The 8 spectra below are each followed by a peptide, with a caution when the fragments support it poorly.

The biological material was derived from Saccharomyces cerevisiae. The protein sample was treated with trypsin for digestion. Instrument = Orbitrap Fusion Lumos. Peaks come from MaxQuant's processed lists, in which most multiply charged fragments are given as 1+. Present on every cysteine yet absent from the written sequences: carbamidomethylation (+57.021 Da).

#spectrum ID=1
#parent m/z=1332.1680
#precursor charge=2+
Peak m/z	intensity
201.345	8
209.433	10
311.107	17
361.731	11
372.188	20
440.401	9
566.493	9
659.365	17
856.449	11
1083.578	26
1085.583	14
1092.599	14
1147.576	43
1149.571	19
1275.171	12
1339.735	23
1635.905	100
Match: TIM(+15.99)YNSSGSAPSLFVGTEAFEVLVK
Probability: 0.60
Matched peaks: 1092.599 is y(10); 1635.905 is y(15)

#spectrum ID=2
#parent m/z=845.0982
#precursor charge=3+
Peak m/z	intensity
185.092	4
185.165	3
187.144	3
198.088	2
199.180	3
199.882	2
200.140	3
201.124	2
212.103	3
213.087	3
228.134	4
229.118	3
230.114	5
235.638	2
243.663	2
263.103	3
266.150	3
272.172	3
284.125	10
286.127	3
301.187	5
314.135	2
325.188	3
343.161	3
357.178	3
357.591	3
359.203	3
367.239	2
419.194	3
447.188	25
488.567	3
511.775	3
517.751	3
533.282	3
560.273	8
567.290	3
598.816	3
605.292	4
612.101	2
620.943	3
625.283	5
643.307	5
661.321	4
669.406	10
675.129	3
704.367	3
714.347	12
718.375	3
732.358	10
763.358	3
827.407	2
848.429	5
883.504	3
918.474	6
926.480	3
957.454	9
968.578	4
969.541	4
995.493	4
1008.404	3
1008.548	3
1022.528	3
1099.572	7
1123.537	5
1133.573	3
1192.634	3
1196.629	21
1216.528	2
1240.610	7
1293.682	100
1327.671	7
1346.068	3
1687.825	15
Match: NKEDIDELPSVPPSEVDQGVLPR
Probability: 0.90
PTMs: none; Calculated mass: 2532.2708 Da
Matched peaks: 272.172 is y(2); 314.135 is int PSE; 343.161 is int VDQ; 598.816 is y(11)++; 625.283 is int PPSEVD; 669.406 is y(6); 883.504 is y(8); 957.454 is b(8); 1099.572 is y(10); 1123.537 is b(10)-H2O; 1196.629 is y(11); 1240.610 is b(11); 1293.682 is y(12)

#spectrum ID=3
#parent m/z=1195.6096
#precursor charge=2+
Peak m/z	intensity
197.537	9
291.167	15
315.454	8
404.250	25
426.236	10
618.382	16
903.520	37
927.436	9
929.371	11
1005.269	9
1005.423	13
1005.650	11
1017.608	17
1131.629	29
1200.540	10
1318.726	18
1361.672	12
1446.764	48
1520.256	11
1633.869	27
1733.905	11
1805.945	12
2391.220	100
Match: TPVGACATSVESVDIGVETILSGK
Probability: 0.90
PTMs: only the fixed ones; Calculated mass: 2389.2047 Da
Matched peaks: 291.167 is y(3); 404.250 is y(4); 426.236 is b(5); 618.382 is y(6); 903.520 is y(9); 1131.629 is y(11); 1446.764 is y(14); 1733.905 is y(17)

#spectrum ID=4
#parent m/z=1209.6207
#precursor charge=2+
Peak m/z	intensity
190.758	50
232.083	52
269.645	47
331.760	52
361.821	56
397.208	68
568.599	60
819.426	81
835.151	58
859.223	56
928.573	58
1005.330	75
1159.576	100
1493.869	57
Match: SVLDLLNAFTNAPGWPIADFEK
Probability: 0.60
Matched peaks: 397.208 is b(4)-H2O; 819.426 is y(7); 1159.576 is y(10)

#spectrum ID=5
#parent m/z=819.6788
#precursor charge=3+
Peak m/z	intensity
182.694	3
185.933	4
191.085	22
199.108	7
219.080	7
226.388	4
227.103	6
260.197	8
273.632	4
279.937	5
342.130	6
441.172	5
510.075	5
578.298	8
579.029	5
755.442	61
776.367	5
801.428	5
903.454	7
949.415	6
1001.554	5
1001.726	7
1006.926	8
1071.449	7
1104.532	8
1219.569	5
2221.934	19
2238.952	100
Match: SMPEDESHTSHDNSNADQNTLK
Probability: 0.90
PTMs: none; Calculated mass: 2456.0146 Da
Matched peaks: 191.085 is a(2); 199.108 is int PE-CO; 219.080 is b(2); 227.103 is int PE; 260.197 is y(2); 342.130 is int PED; 441.172 is int TSHD; 903.454 is y(8); 949.415 is y(17)++; 1006.926 is y(18)++; 1071.449 is y(19)++; 1104.532 is y(10); 1219.569 is y(11); 2221.934 is y(20)-NH3; 2238.952 is y(20)

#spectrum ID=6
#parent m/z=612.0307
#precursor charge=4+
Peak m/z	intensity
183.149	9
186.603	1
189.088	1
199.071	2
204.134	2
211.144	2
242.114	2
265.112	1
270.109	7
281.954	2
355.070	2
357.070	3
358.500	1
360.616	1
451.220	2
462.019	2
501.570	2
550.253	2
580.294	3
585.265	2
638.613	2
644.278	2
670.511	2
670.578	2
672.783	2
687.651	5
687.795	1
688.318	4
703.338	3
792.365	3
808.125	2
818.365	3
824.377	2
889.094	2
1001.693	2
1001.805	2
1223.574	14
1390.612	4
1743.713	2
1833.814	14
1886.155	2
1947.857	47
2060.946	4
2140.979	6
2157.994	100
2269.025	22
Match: ASEPINGEEKEEGEKDGNAEQGK
Probability: 0.90
PTMs: none; Calculated mass: 2444.0939 Da
Matched peaks: 183.149 is int PI-CO; 204.134 is y(2); 211.144 is int PI; 270.109 is b(3)-H2O; 638.613 is b(18)+++; 687.651 is y(19)+++; 703.338 is y(7); 818.365 is y(8); 824.377 is y(15)++; 1390.612 is y(13); 1833.814 is y(17); 1947.857 is y(18); 2060.946 is y(19); 2140.979 is y(20)-NH3; 2157.994 is y(20); 2269.025 is y(21)-H2O

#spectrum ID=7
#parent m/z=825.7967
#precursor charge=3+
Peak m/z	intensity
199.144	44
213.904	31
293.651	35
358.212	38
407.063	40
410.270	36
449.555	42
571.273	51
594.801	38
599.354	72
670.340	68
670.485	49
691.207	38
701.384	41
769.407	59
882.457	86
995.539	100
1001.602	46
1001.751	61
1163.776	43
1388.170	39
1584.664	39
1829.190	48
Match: VVVDADAVPLFIQLLYTGSVEVK
Probability: 0.60
Matched peaks: 199.144 is b(2); 358.212 is int PLF; 599.354 is int PLFIQ; 670.340 is b(7); 701.384 is y(7)-H2O; 769.407 is b(8); 882.457 is y(8); 995.539 is y(9)

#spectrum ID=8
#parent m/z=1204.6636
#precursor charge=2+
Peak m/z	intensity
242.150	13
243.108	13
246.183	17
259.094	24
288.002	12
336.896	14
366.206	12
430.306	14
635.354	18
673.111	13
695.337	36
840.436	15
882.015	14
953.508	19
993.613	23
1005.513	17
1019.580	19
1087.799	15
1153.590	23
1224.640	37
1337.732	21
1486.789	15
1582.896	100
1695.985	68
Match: EELQNVISNQFIHLLEAAIVK
Probability: 0.90
PTMs: none; Calculated mass: 2407.3111 Da
Matched peaks: 242.150 is int LQ; 243.108 is int QN; 246.183 is y(2); 259.094 is b(2); 430.306 is y(4); 695.337 is b(6)-H2O; 993.613 is y(9); 1582.896 is y(14); 1695.985 is y(15)